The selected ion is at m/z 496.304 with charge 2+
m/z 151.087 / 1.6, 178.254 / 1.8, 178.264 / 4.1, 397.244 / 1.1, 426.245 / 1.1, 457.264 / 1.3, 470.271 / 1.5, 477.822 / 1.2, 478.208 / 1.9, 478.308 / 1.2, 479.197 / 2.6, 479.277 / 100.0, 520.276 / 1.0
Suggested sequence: no reliable match

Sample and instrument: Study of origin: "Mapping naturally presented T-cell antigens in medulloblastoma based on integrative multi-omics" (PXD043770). The sample was taken from Homo sapiens. Sample details: material: brain tumor tissue; clinical group: medulloblastoma; extract: HLA class I immunoprecipitation (W6/32). Measurement was carried out with no protease digestion. Fragment spectra were generated by CID and measured on Orbitrap Fusion Lumos.